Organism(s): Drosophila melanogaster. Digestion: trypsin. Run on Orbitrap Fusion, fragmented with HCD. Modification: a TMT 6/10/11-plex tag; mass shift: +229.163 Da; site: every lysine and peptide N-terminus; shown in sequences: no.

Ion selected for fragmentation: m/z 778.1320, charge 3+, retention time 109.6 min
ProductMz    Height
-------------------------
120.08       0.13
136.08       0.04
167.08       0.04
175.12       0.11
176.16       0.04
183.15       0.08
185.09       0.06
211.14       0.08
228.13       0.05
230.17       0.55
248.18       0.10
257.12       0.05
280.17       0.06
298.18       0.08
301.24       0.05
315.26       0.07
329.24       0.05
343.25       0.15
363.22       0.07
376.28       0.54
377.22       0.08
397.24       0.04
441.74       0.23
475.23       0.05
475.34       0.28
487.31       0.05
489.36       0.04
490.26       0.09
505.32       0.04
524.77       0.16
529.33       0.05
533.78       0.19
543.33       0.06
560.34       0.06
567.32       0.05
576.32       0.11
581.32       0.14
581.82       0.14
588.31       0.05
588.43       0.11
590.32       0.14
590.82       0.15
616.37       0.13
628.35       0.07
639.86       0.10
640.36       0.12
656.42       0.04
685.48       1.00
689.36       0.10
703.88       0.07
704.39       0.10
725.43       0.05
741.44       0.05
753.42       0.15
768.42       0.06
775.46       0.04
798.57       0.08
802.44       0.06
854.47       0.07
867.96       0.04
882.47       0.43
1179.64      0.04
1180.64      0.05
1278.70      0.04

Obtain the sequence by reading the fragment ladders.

Precursor neutral mass is 2331.374 Da (m/z 778.1320, charge state 3+).

With water plus a proton (19.018) as the starting point, the y ladder from the C-terminus reads:
y1 376.28: +357.26 = K(+229.16)
y2 475.34: +99.06 = V
y3 588.43: +113.09 = L/I
y4 685.48: +97.05 = P
y5 798.57: +113.09 = L/I
Taking the last y ion from MH+ leaves 1533.81 = an unread stretch

b series, reading in from the N-terminus, initial value a proton (1.007):
b1 343.25: +342.24 = L/I with the terminal +229.16
b2 529.33: +186.08 = W
b3 616.37: +87.04 = S
b4 753.42: +137.05 = H
b5 882.47: +129.05 = E
b 1179.64: +297.17 = an unread stretch
b 1278.70: +99.06 = V

Given the precursor mass, the b ion at 1278.70 and the y ion at 798.57 break bonds that are 256.12 apart: tentatively Q + Q

The steps fix LWSHE<gap 297.17>V<gap 256.12>LPLVK, where a mass stands for residues that they leave open. Read L as L or I.

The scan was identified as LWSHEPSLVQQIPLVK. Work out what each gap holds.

The gap of 297.17 is PSL, calculated 297.169.
The gap of 256.12 is QQ, calculated 256.117.
Its calculated mass is 2331.372 Da, and the precursor gives 2331.374.

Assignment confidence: near certain, 99%
Assignments: 376.28 y1 +K, 475.34 y2 +V, 588.43 y3 +L, 685.48 y4 +P, 798.57 y5 +I, 343.25 b1 +L, 529.33 b2 +W, 616.37 b3 +S, 753.42 b4 +H, 377.22 b4²⁺, 882.47 b5 +E, 441.74 b5²⁺, 490.26 b6²⁺ +P, 533.78 b7²⁺ +S, 1179.64 b8 +L, 590.32 b8²⁺, 1278.70 b9 +V, 639.86 b9²⁺, 703.88 b10²⁺ +Q, 524.77 b7-H2O²⁺, 581.32 b8-H2O²⁺, 315.26 a1, 725.43 a4, 854.47 a5, 167.08 PS-H2O internal, 183.15 IP-CO internal, 185.09 PS internal, 211.14 IP internal, 228.13 VQ internal, 257.12 QQ internal, 280.17 PSL-H2O internal, 298.18 PSL internal, 397.24 PSLV internal, 230.17 intact tag, 581.82 b8-H2O²⁺ isotope, 590.82 b8²⁺ isotope, 640.36 b9²⁺ isotope, 704.39 b10²⁺ isotope, 1180.64 b8 isotope